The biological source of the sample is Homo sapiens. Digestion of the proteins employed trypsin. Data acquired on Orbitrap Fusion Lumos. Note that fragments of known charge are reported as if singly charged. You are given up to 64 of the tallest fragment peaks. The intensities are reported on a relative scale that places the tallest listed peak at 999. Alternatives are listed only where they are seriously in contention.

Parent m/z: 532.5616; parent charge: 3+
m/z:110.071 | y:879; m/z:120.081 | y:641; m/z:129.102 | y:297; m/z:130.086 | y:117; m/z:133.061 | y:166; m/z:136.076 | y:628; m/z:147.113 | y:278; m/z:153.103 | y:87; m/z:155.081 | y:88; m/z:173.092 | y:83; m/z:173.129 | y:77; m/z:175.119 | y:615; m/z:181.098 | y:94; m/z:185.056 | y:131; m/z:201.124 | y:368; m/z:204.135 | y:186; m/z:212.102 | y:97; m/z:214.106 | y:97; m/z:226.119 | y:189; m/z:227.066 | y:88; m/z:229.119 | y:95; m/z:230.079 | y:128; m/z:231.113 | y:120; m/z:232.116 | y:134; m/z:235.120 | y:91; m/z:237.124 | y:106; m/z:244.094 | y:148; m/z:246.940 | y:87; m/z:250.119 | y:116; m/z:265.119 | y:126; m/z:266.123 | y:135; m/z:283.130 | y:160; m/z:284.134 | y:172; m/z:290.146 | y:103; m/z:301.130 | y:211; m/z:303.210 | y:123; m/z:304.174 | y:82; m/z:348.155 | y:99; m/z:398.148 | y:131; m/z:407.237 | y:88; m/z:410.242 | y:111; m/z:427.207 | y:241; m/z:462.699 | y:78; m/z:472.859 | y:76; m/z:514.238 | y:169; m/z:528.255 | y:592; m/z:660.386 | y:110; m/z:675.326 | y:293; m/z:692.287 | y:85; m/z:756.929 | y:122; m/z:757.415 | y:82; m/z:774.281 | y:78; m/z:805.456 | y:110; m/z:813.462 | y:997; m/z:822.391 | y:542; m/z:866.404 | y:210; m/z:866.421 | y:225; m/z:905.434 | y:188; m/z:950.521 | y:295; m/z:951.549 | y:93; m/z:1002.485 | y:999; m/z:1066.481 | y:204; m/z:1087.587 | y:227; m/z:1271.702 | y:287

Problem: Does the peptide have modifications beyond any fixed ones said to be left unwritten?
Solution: Yes, list oxidation on M6.

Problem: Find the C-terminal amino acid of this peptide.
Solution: Arginine, symbol R.

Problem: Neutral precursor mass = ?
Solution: 1594.663 Da, found by subtracting 1.00728 from the m/z and multiplying the difference by 3.

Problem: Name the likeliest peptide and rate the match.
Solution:
  NDYHPM(ox)FFTHDR, confident, 99%

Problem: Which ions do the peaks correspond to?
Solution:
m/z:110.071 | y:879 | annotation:imm H; m/z:120.081 | y:641 | annotation:imm F; m/z:129.102 | y:297 | annotation:unknown; m/z:130.086 | y:117 | annotation:unknown; m/z:133.061 | y:166 | annotation:unknown; m/z:136.076 | y:628 | annotation:imm Y; m/z:147.113 | y:278 | annotation:unknown; m/z:153.103 | y:87 | annotation:unknown; m/z:155.081 | y:88 | annotation:unknown; m/z:173.092 | y:83 | annotation:unknown; m/z:173.129 | y:77 | annotation:unknown; m/z:175.119 | y:615 | annotation:y1; m/z:181.098 | y:94 | annotation:unknown; m/z:185.056 | y:131 | annotation:unknown; m/z:201.124 | y:368 | annotation:unknown; m/z:204.135 | y:186 | annotation:unknown; m/z:212.102 | y:97 | annotation:unknown; m/z:214.106 | y:97 | annotation:y3++; m/z:226.119 | y:189 | annotation:unknown; m/z:227.066 | y:88 | annotation:unknown; m/z:229.119 | y:95 | annotation:unknown; m/z:230.079 | y:128 | annotation:b2; m/z:231.113 | y:120 | annotation:unknown; m/z:232.116 | y:134 | annotation:unknown; m/z:235.120 | y:91 | annotation:unknown; m/z:237.124 | y:106 | annotation:unknown; m/z:244.094 | y:148 | annotation:unknown; m/z:246.940 | y:87 | annotation:unknown; m/z:250.119 | y:116 | annotation:unknown; m/z:265.119 | y:126 | annotation:unknown; m/z:266.123 | y:135 | annotation:unknown; m/z:283.130 | y:160 | annotation:unknown; m/z:284.134 | y:172 | annotation:unknown; m/z:290.146 | y:103 | annotation:y2; m/z:301.130 | y:211 | annotation:unknown; m/z:303.210 | y:123 | annotation:unknown; m/z:304.174 | y:82 | annotation:unknown; m/z:348.155 | y:99 | annotation:unknown; m/z:398.148 | y:131 | annotation:unknown; m/z:407.237 | y:88 | annotation:unknown; m/z:410.242 | y:111 | annotation:unknown; m/z:427.207 | y:241 | annotation:y3; m/z:462.699 | y:78 | annotation:unknown; m/z:472.859 | y:76 | annotation:unknown; m/z:514.238 | y:169 | annotation:unknown; m/z:528.255 | y:592 | annotation:y4; m/z:660.386 | y:110 | annotation:unknown; m/z:675.326 | y:293 | annotation:y5; m/z:692.287 | y:85 | annotation:unknown; m/z:756.929 | y:122 | annotation:unknown; m/z:757.415 | y:82 | annotation:unknown; m/z:774.281 | y:78 | annotation:b6; m/z:805.456 | y:110 | annotation:unknown; m/z:813.462 | y:997 | annotation:unknown; m/z:822.391 | y:542 | annotation:y6; m/z:866.404 | y:210 | annotation:unknown; m/z:866.421 | y:225 | annotation:unknown; m/z:905.434 | y:188 | annotation:y7-CH4SO; m/z:950.521 | y:295 | annotation:unknown; m/z:951.549 | y:93 | annotation:unknown; m/z:1002.485 | y:999 | annotation:y8-CH4SO; m/z:1066.481 | y:204 | annotation:y8; m/z:1087.587 | y:227 | annotation:unknown; m/z:1271.702 | y:287 | annotation:unknown

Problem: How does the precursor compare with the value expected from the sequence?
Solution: The calculated value is m/z 532.5614, and the resulting error is +0.4 ppm.

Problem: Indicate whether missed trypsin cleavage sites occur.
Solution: Missed sites: 0.

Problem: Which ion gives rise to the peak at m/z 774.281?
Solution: The identity of the m/z 774.281 peak is b6: the first 6 residues (NDYHPM), charge 1+.

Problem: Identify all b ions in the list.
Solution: b2 and b6.